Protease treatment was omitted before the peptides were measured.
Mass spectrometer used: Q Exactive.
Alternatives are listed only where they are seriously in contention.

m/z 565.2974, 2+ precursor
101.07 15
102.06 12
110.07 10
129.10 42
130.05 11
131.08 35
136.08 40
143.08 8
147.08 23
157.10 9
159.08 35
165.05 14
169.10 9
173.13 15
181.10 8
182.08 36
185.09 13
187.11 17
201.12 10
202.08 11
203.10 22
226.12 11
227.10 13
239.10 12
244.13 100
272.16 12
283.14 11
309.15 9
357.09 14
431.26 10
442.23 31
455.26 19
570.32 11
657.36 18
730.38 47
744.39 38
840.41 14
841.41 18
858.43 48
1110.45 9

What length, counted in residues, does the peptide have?
The peptide is 11 residues long.

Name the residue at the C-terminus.
That is glutamine (Q).

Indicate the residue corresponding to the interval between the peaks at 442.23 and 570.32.
The step is 128.09; lysine (K) has residue mass 128.09 and matches it.

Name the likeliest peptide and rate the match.
SALNSSKPTPQ
How sure: 99%

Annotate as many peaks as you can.
147.08 y1, 244.13 y2, 442.23 y4, 570.32 y5, 657.36 y6, 744.39 y7, 858.43 y8, 159.08 b2, 272.16 b3, 130.05 y1-NH3, 226.12 y2-H2O, 227.10 y2-NH3, 840.41 y8-H2O, 841.41 y8-NH3, 131.08 a2, 202.08 int. NS, 101.07 imm. Q

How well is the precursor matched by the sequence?
The m/z calculates to 565.2960, so the error is +2.4 ppm.

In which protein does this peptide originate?
Ribosomal protein S6 kinase alpha-1 (Rps6ka1, P18653), residues 692 to 702.